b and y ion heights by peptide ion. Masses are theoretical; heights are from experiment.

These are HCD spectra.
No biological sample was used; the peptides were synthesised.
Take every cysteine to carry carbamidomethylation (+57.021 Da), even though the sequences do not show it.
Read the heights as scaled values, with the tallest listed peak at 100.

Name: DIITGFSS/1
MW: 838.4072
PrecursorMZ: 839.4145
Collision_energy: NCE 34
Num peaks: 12
106.050 3 y1
193.082 26 y2
229.118 100 b2
340.150 11 y3
342.202 40 b3
397.172 3 y4
443.250 23 b4
498.219 20 y5
500.271 12 b5
611.304 4 y6
647.340 5 b6
734.372 2 b7

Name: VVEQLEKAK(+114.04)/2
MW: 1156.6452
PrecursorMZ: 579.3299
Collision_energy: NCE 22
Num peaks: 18
199.144 66 b2
261.156 43 y1
328.187 30 b3
332.193 24 y2
415.740 8 y6++
456.245 23 b4
460.288 32 y3
480.261 100 y7++
529.796 31 y8++
569.329 36 b5
589.330 86 y4
698.372 20 b6
702.414 55 y5
826.467 10 b7
830.473 44 y6
897.504 33 b8
959.516 87 y7
1058.584 6 y8

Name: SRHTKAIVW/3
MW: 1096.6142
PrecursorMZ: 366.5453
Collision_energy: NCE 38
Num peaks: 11
191.103 10 b3++
205.097 83 y1
244.140 46 b2
304.166 8 y2
305.675 45 b5++
341.193 100 b6++
381.199 30 b3
397.735 15 b7++
482.247 27 b4
610.342 54 b5
681.379 57 b6

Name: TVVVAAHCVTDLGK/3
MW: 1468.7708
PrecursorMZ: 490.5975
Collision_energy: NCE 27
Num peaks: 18
147.113 4 y1
201.123 28 b2
204.134 7 y2
300.192 3 b3
317.218 11 y3
432.245 2 y4
465.229 7 y8++
500.748 7 y9++
533.293 5 y5
536.266 26 y10++
585.800 32 y11++
632.361 3 y6
635.335 100 y12++
684.869 5 y13++
792.392 9 y7
929.451 7 y8
1000.488 4 y9
1071.525 9 y10

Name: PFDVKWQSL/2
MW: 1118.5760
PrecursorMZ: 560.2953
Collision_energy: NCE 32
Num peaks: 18
132.102 29 y1
219.134 49 y2
245.128 50 b2
347.193 9 y3
360.155 100 b3
387.203 5 b6++
451.232 11 b7++
459.224 43 b4
494.748 6 b8++
533.272 19 y4
587.319 13 b5
661.367 51 y5
760.435 42 y6
773.398 17 b6
875.462 75 y7
901.457 18 b7
988.489 7 b8
1022.531 60 y8